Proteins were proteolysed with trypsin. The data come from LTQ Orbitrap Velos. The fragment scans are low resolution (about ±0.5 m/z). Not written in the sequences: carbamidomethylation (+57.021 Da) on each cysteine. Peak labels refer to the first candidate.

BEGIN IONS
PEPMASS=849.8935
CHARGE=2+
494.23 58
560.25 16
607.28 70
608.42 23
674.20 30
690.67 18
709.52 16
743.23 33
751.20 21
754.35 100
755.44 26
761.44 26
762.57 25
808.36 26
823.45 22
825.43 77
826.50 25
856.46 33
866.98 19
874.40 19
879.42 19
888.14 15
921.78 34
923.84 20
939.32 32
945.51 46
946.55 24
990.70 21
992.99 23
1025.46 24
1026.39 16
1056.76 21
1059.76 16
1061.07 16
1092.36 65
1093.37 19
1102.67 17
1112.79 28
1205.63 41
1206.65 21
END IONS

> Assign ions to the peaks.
[(494.23, "y4"), (607.28, "y5 +L"), (754.35, "y6 +F"), (825.43, "y7 +A"), (1025.46, "y9 +SI"), (560.25, "b5"), (674.20, "b6 +N"), (874.40, "b8 +SI"), (945.51, "b9 +A"), (1092.36, "b10 +F"), (1205.63, "b11 +L"), (808.36, "y7-NH3"), (743.23, "b7-H2O"), (608.42, "y5 isotope"), (755.44, "y6 isotope"), (826.50, "y7 isotope"), (946.55, "b9 isotope"), (1026.39, "y9 isotope"), (1093.37, "b10 isotope"), (1206.65, "b11 isotope")]

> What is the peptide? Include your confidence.
[-17.0265]-QSVDM[+15.9949]NSIAFLFDGR
Conf.: almost certain

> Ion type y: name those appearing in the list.
y4, y5, y6, y7 and y9.

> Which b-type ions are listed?
b5, b6, b8, b9, b10 and b11.

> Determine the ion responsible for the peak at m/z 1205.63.
The peak at m/z 1205.63 belongs to b11, i.e. the first 11 residues (QSVDMNSIAFL), charge 1+.